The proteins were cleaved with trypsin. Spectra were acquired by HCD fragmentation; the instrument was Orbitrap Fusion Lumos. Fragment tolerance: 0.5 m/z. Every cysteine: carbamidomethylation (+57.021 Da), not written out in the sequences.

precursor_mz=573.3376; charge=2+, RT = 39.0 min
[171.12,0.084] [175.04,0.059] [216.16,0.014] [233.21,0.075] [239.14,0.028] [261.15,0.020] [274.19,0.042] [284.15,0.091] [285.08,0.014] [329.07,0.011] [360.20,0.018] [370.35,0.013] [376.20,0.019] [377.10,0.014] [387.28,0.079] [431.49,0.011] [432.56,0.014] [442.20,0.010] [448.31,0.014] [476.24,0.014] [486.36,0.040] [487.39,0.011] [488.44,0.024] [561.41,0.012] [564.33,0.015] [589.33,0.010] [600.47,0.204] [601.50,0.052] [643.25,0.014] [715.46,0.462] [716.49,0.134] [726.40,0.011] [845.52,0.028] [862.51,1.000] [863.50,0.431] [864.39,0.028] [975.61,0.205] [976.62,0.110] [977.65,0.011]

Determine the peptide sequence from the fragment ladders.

The neutral mass of the precursor (m/z 573.3376, 2+) is 1144.661 Da.

y series, read from the C-terminus, beginning at water plus a proton (19.018):
y1 175.04: +156.02 = R
y2 274.19: +99.15 = V
y3 387.28: +113.09 = L/I
y4 486.36: +99.08 = V
y5 600.47: +114.11 = N
y6 715.46: +114.99 = D
y7 862.51: +147.05 = F
y8 975.61: +113.10 = L/I
What is left from the last y ion to MH+: 170.06 = a gap that may be A + V, or G + L/I (this step gives no order)

b ladder, read from the N-terminal end, beginning with a proton (1.007):
b2 171.12: +170.11 = a gap that may be A + V, or G + L/I (this step gives no order)
b3 284.15: +113.03 = L/I

These steps get as far as [170.11]LFDNVLVR, leaving the gaps open. Any L could be I.

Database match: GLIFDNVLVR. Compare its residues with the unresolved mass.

170.11: GL, 170.106 by calculation
The whole peptide comes to 1144.660 Da, against 1144.661 measured.

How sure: 99%
Annotated peaks: b2 = 171.12, y1 = 175.04, y2 = 274.19, b3 = 284.15, y3 = 387.28, y4 = 486.36, y4 isotope = 487.39, y8++ = 488.44, y5 = 600.47, y5 isotope = 601.50, y6 = 715.46, y6 isotope = 716.49, y7-NH3 = 845.52, y7 = 862.51, y7 isotope = 863.50, y8 = 975.61, y8 isotope = 976.62